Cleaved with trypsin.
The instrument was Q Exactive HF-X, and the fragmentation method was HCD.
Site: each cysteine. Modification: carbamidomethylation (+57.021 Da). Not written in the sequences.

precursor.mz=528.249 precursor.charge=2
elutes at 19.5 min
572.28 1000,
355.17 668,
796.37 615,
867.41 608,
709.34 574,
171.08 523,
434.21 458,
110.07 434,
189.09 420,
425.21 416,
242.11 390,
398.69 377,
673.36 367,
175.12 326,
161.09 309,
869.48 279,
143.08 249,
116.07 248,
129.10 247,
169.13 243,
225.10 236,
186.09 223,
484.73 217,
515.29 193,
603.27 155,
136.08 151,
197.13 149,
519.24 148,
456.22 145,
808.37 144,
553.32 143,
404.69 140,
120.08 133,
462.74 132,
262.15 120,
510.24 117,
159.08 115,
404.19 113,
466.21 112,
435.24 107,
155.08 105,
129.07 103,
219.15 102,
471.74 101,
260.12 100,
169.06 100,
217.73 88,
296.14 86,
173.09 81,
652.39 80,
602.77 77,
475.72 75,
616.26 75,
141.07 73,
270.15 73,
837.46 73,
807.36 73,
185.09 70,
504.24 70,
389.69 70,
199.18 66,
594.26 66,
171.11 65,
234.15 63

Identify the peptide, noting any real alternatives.
STASHFYSR, near certain

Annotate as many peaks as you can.
y1	175.12
y2	262.15
y3	425.21
y4	572.28
y5	709.34
y5++	355.17
y6	796.37
y6++	398.69
y7	867.41
y7++	434.21
y8++	484.73
b2	189.09
b3	260.12
y6-H2O++	389.69
y8-H2O++	475.72
b2-H2O	171.08
b3-H2O	242.11
b5-H2O	466.21
a2	161.09
precursor-H2O++	519.24
int AS-H2O	141.07
int TA-H2O	155.08
int AS	159.08
int TA	173.09
int SH	225.10
int ASH	296.14
H immonium	110.07
F immonium	120.08
Y immonium	136.08

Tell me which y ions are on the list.
y1, y2, y3, y4, y5, y6, y7 and y8.

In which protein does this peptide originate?
Uncharacterized protein (A0A0F7SIQ2), residues 184 to 192.

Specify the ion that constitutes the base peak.
m/z 572.28 = y4; the last 4 residues (FYSR), charge 1+.